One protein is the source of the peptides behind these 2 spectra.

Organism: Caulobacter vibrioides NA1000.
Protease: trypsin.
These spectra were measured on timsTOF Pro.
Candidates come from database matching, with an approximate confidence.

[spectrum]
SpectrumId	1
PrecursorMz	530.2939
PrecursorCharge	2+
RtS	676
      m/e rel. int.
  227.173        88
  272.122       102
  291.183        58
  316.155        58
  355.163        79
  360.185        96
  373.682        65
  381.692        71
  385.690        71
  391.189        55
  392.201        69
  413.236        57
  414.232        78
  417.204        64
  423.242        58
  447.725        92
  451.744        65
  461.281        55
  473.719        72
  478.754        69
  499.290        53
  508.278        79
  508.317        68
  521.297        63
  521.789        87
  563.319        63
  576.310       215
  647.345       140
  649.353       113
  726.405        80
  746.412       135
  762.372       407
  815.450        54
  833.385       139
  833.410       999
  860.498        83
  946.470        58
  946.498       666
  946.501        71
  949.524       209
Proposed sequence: ILADAK[Carbamidomethyl]TDR (prob. 90%)
Peak annotations: b2 227.17, y6²⁺ 381.69, y3 391.19, b4 413.24, y7²⁺ 417.20, p-H2O²⁺ 521.30, p-NH3²⁺ 521.79, y4 576.31, y5 647.35, y6 762.37, y7 833.41, y8 946.50

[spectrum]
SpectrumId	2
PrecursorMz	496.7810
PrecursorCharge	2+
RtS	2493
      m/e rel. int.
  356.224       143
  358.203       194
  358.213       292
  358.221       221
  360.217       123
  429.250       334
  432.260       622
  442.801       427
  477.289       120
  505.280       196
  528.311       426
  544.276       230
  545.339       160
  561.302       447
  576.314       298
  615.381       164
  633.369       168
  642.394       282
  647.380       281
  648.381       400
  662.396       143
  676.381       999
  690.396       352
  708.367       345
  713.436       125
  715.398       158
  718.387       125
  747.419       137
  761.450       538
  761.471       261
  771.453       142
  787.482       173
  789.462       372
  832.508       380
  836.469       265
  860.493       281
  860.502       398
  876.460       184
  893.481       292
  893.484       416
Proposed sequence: VGKFPFLAN (prob. 99%)
Peak annotations: internal PFL 358.21, internal PFLA 429.25, b4 432.26, internal FPFL 505.28, y5-NH3 544.28, y5 561.30, a6 648.38, b6 676.38, y6 708.37, a7 761.47, b7-H2O 771.45, b7 789.46, a8 832.51, y7 836.47, b8 860.50, y8-NH3 876.46, y8 893.48

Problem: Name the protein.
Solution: Dihydrolipoyl dehydrogenase (CCNA_00346, A0A0H3C3C8).

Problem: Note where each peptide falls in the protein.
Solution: VGKFPFLAN (376-384), ILADAKTDR (399-407).

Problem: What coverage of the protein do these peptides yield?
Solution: 4% coverage, from 18 of 466 residues.